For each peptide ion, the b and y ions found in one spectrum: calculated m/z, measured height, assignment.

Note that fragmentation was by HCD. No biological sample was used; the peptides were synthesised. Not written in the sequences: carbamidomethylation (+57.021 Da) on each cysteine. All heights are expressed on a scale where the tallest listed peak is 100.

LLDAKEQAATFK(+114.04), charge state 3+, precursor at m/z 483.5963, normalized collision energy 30
[227.175,34%] [b2+]
[255.140,1%] [y3++]
[261.156,100%] [y1+]
[342.202,8%] [b3+]
[390.206,2%] [y6++]
[399.721,2%] [b7++]
[408.224,55%] [y2+]
[413.239,3%] [b4+]
[435.240,3%] [b8++]
[470.759,1%] [b9++]
[509.272,23%] [y3+]
[518.775,3%] [y8++]
[541.334,1%] [b5+]
[554.293,6%] [y9++]
[580.309,10%] [y4+]
[611.807,23%] [y10++]
[651.346,8%] [y5+]
[668.349,11%] [y11++]
[670.377,2%] [b6+]
[869.473,6%] [b8+]
[908.447,3%] [y7+]
[940.510,2%] [b9+]
[1036.542,1%] [y8+]
[1041.557,1%] [b10+]

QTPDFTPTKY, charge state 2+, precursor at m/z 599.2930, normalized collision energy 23
[182.081,10%] [y1+]
[230.114,59%] [b2+]
[310.176,10%] [y2+]
[411.224,2%] [y3+]
[484.740,100%] [y8++]
[508.277,47%] [y4+]
[508.756,3%] [b9++]
[535.264,4%] [y9++]
[589.262,1%] [b5+]
[609.324,19%] [y5+]
[690.309,2%] [b6+]
[756.393,7%] [y6+]
[871.420,5%] [y7+]
[888.410,1%] [b8+]
[968.472,67%] [y8+]
[1069.520,2%] [y9+]

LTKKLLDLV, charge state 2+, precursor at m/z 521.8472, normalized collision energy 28
[118.086,29%] [y1+]
[215.139,40%] [b2+]
[231.170,40%] [y2+]
[343.234,2%] [b3+]
[346.197,4%] [y3+]
[349.252,2%] [b6++]
[406.766,45%] [b7++]
[414.781,17%] [y7++]
[459.281,3%] [y4+]
[463.308,85%] [b8++]
[465.305,55%] [y8++]
[471.329,8%] [b4+]
[572.365,2%] [y5+]
[584.413,19%] [b5+]
[697.497,37%] [b6+]
[700.460,25%] [y6+]
[812.524,100%] [b7+]
[828.555,58%] [y7+]
[925.608,37%] [b8+]
[929.603,28%] [y8+]

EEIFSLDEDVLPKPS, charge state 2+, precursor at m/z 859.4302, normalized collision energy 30
[203.103,79%] [y2+]
[259.092,100%] [b2+]
[331.198,14%] [y3+]
[372.177,37%] [b3+]
[428.250,100%] [y4+]
[519.245,5%] [b4+]
[541.334,39%] [y5+]
[606.277,5%] [b5+]
[640.403,7%] [y6+]
[755.430,9%] [y7+]
[884.472,11%] [y8+]
[999.499,30%] [y9+]
[1078.458,6%] [b9+]
[1112.583,19%] [y10+]
[1177.526,5%] [b10+]
[1199.615,52%] [y11+]
[1346.684,35%] [y12+]
[1459.768,7%] [y13+]

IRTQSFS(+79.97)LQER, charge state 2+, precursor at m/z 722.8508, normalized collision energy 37
[175.119,100%] [y1+]
[270.192,18%] [b2+]
[304.162,17%] [y2+]
[371.240,11%] [b3+]
[432.220,17%] [y3+]
[499.299,12%] [b4+]
[545.304,30%] [y4+]
[586.331,13%] [b5+]
[733.399,14%] [b6+]

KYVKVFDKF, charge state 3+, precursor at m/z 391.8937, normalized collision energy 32
[166.086,93%] [y1+]
[292.166,13%] [b2+]
[294.181,100%] [y2+]
[391.234,47%] [b3+]
[409.208,87%] [y3+]
[441.758,13%] [y7++]
[519.329,20%] [b4+]
[523.289,20%] [y8++]
[556.277,93%] [y4+]
[655.345,33%] [y5+]
[783.440,53%] [y6+]
[882.508,20%] [y7+]

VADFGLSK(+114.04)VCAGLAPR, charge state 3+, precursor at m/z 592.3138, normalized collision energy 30
[171.113,61%] [b2+]
[175.119,16%] [y1+]
[272.172,28%] [y2+]
[286.140,57%] [b3+]
[343.209,33%] [y3+]
[372.695,10%] [y7++]
[422.229,8%] [y8++]
[433.208,12%] [b4+]
[456.293,13%] [y4+]
[513.314,62%] [y5+]
[543.298,11%] [y9++]
[584.352,62%] [y6+]
[586.814,27%] [y10++]
[603.314,15%] [b6+]
[643.356,22%] [y11++]
[671.867,23%] [y12++]
[744.382,100%] [y7+]
[745.401,54%] [y13++]
[802.914,34%] [y14++]
[838.433,32%] [y15++]
[843.451,72%] [y8+]
[932.484,18%] [b8+]
[1085.588,14%] [y9+]
[1172.620,28%] [y10+]

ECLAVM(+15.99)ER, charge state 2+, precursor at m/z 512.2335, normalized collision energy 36
[175.119,26%] [y1+]
[275.636,3%] [y4++]
[290.081,40%] [b2+]
[304.162,14%] [y2+]
[403.165,4%] [b3+]
[451.197,40%] [y3+]
[550.265,54%] [y4+]
[621.302,100%] [y5+]
[734.387,51%] [y6+]

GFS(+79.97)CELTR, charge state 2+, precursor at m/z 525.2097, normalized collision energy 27
[175.119,33%] [y1+]
[205.097,41%] [b2+]
[276.167,59%] [y2+]
[339.666,6%] [y5++]
[372.096,17%] [b3+]
[389.251,73%] [y3+]
[423.165,3%] [y6++]
[496.699,9%] [y7++]
[518.293,81%] [y4+]
[678.324,75%] [y5+]
[845.322,100%] [y6+]

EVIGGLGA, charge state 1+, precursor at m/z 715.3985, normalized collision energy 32
[147.076,22%] [y2+]
[229.118,100%] [b2+]
[260.160,32%] [y3+]
[317.182,14%] [y4+]
[342.202,17%] [b3+]
[374.203,39%] [y5+]
[399.224,16%] [b4+]
[456.245,86%] [b5+]
[487.287,51%] [y6+]
[569.329,18%] [b6+]

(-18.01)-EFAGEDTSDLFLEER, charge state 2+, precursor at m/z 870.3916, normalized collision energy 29
[175.119,22%] [y1+]
[304.162,51%] [y2+]
[330.145,44%] [b3+]
[387.166,32%] [b4+]
[433.204,61%] [y3+]
[516.209,25%] [b5+]
[546.288,79%] [y4+]
[631.236,13%] [b6+]
[693.357,77%] [y5+]
[732.284,42%] [b7+]
[806.441,43%] [y6+]
[921.468,39%] [y7+]
[934.342,11%] [b9+]
[1008.500,86%] [y8+]
[1109.547,46%] [y9+]
[1224.574,100%] [y10+]
[1353.617,8%] [y11+]
[1410.638,9%] [y12+]

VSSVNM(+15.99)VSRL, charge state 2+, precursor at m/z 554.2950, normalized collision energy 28
[132.102,7%] [y1+]
[187.108,37%] [b2+]
[274.140,8%] [b3+]
[288.203,8%] [y2+]
[368.195,13%] [y6++]
[373.208,3%] [b4+]
[375.235,25%] [y3+]
[417.729,10%] [y7++]
[461.245,18%] [y8++]
[474.303,28%] [y4+]
[487.251,5%] [b5+]
[488.748,4%] [b9++]
[504.761,13%] [y9++]
[621.339,40%] [y5+]
[634.286,3%] [b6+]
[735.382,100%] [y6+]
[834.450,24%] [y7+]
[921.482,55%] [y8+]
[1008.514,50%] [y9+]

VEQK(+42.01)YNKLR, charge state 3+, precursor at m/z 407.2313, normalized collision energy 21
[175.119,2%] [y1+]
[229.118,15%] [b2+]
[288.203,2%] [y2+]
[347.206,2%] [y5++]
[416.298,2%] [y3+]
[432.259,10%] [y6++]
[496.288,71%] [y7++]
[527.282,1%] [b4+]
[530.341,3%] [y4+]
[560.809,100%] [y8++]
[693.404,5%] [y5+]
[863.510,2%] [y6+]

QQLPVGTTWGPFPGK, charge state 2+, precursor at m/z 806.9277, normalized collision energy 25
[257.124,32%] [b2+]
[301.187,28%] [y3+]
[370.208,39%] [b3+]
[545.308,4%] [y5+]
[566.330,1%] [b5+]
[602.330,13%] [y6+]
[622.327,60%] [y12++]
[678.869,18%] [y13++]
[788.409,8%] [y7+]
[889.457,9%] [y8+]
[990.504,7%] [y9+]
[1047.526,38%] [y10+]
[1146.594,5%] [y11+]
[1243.647,100%] [y12+]
[1312.668,3%] [b12+]
[1356.731,16%] [y13+]